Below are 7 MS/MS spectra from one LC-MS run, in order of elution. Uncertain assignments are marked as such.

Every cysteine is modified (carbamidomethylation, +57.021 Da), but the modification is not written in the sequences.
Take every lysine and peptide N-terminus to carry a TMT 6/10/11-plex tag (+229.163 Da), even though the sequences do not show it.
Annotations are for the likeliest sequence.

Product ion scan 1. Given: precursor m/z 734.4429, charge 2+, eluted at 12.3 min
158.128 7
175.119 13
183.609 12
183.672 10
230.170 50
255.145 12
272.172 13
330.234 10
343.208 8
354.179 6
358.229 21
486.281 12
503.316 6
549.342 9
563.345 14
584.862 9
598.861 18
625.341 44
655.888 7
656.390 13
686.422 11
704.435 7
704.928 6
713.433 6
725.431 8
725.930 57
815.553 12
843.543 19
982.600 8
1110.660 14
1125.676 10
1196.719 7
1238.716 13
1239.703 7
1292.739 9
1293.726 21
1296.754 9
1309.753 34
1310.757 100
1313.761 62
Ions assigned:
  175.119 y1
  230.170 whole tag
  255.145 y2-NH3
  272.172 y2
  330.234 a1
  343.208 y3
  354.179 int(PGQA)
  358.229 b1
  563.345 b6++
  598.861 b7++
  625.341 y6
  725.431 parent-H2O++
  725.930 parent-NH3++
  815.553 a3
  843.543 b3
  982.600 y7
  1110.660 y8
  1125.676 b6
  1196.719 b7
Best candidate: QQKPGQAPR (confidence 0.99)
Elemental formula: C58[13C]8H112N18[15N]2O17 | Termini: one end was not made by the enzyme

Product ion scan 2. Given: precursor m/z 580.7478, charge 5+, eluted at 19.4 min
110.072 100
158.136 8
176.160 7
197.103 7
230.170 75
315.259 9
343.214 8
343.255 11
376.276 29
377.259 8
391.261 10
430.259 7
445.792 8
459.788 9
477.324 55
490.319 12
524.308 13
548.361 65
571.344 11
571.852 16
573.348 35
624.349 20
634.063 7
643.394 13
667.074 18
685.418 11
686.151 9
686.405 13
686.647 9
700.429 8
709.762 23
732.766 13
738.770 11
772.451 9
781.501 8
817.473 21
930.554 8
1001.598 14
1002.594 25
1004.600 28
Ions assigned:
  110.072 immonium H
  230.170 whole tag
  343.214 y4++
  376.276 y1
  391.261 b3++
  459.788 b4++
  477.324 y2
  524.308 b5++
  548.361 y3
  573.348 b9+++
  624.349 b7++
  643.394 b11+++
  667.074 b12+++
  685.418 y4
  709.762 b13+++
  738.770 b14+++
  772.451 y5
Best candidate: KGHHEAEIKPLAQSHATK picked at isotope +1 (confidence 0.70) / KGHHEAELKPLAQSHATK picked at isotope +1 (confidence 0.25)

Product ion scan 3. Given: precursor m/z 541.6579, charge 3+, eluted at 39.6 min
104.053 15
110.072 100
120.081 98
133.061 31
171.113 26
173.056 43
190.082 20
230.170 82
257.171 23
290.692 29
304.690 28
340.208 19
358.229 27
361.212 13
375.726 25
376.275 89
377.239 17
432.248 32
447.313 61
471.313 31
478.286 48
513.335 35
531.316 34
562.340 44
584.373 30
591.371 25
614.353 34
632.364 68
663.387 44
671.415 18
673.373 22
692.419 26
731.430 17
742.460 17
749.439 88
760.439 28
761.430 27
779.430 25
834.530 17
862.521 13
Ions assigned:
  120.081 immonium F
  171.113 int(GL)
  230.170 whole tag
  376.275 y1
  377.239 b1
  447.313 y2
  478.286 b2
  562.340 y3
  591.371 b3
  663.387 y4
  692.419 b4
  731.430 b5-H2O
  749.439 b5
  760.439 y5
  834.530 a6
  862.521 b6
Best candidate: FTITGLPTDAK picked at isotope +1 (confidence 0.99)
Elemental formula: C69[13C]8H126N14[15N]2O21

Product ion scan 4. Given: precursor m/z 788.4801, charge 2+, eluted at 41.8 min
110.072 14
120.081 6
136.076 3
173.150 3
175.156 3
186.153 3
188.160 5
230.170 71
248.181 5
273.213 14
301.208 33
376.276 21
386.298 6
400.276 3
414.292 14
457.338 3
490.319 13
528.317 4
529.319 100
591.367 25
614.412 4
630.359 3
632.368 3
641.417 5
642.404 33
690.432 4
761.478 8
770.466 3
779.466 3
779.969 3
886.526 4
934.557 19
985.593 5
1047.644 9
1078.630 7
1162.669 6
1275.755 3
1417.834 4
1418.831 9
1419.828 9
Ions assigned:
  120.081 immonium F
  230.170 whole tag
  273.213 a1
  301.208 b1
  376.276 y1
  386.298 a2
  414.292 b2
  490.319 y2
  529.319 b3
  591.367 y3
  614.412 a4
  642.404 b4
  690.432 y4
  770.466 y5-NH3
  779.969 parent-NH3++
  886.526 b6
  934.557 y6
  985.593 b7
  1047.644 y7
  1162.669 y8
  1275.755 y9
Best candidate: AIDIFPVTNK (confidence 0.99)
Elemental formula: C68[13C]8H124N14[15N]2O19 | Termini: one end was not made by the enzyme

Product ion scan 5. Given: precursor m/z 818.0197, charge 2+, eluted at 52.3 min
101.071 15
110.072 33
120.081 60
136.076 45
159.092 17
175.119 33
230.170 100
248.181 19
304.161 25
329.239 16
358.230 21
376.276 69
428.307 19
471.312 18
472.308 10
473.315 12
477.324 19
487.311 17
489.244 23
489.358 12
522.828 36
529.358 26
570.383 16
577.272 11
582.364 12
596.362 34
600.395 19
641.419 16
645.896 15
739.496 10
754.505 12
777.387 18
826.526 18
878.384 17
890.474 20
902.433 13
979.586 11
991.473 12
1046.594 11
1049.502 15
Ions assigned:
  101.071 immonium Q
  136.076 immonium Y
  230.170 whole tag
  358.230 b1
  376.276 y1
  471.312 b2
  489.358 y2
  570.383 b3
  582.364 y8++
  641.419 b4
  754.505 b5
  1046.594 b7
Best candidate: QLVAIYEVLK picked at isotope +1 (confidence 0.99)
Elemental formula: C72[13C]8H134N14[15N]2O19

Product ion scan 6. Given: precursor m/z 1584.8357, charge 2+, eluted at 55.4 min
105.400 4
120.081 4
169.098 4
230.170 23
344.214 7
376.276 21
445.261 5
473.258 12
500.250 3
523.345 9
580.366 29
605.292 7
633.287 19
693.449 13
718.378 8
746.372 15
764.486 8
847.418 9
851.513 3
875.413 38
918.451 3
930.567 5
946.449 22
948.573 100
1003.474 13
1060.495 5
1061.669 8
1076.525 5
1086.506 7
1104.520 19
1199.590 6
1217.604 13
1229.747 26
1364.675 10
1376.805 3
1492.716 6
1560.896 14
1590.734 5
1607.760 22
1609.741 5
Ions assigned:
  120.081 immonium F
  169.098 int(PA)
  230.170 whole tag
  344.214 b1
  376.276 y1
  445.261 a2
  473.258 b2
  500.250 int(PSFPA)
  523.345 y2
  580.366 y3
  605.292 a3
  633.287 b3
  693.449 y4
  718.378 a4
  746.372 b4
  764.486 y5
  847.418 a5
  851.513 y6
  875.413 b5
  918.451 a6
  930.567 y7-H2O
  946.449 b6
  948.573 y7
  1003.474 b7
  1076.525 a8
  1086.506 b8-H2O
  1104.520 b8
  1199.590 b9-H2O
  1217.604 b9
  1229.747 y10
  1364.675 b10
  1376.805 y11
  1560.896 y13
  1590.734 b12-NH3
  1607.760 b12
Best candidate: NECLEAGTLFQDPSFPAIPSALGFK picked at isotope +1 (confidence 0.99)
Elemental formula: C139[13C]8H225N31[15N]2O42S

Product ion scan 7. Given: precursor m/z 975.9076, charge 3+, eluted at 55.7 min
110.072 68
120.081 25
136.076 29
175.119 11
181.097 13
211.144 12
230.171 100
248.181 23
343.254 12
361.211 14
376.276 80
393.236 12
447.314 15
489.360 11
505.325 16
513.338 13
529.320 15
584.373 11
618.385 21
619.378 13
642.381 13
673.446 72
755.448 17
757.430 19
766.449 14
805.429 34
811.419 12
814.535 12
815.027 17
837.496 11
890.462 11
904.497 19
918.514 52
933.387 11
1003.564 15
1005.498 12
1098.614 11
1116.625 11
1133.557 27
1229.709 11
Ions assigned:
  120.081 immonium F
  230.171 whole tag
  343.254 b1
  376.276 y1
  489.360 y2
  529.320 b3
  673.446 y4
  805.429 b5
  918.514 b6
  1098.614 b8-H2O
  1116.625 b8
  1229.709 b9
Best candidate: IADFELPTIIVPEQTIEIPSIK picked at isotope +1 (confidence 0.90)
Elemental formula: C131[13C]8H228N26[15N]2O39

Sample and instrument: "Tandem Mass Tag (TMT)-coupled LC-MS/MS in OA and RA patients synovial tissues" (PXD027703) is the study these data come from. Biological source: Homo sapiens. Sample details: run type: fraction series; material: synovial tissue; mixed groups: rheumatoid arthritis pools and osteoarthritis pools; extract: high pH reversed-phase peptide fraction. Enzyme: trypsin. Fragmentation by HCD; spectra measured on Q Exactive.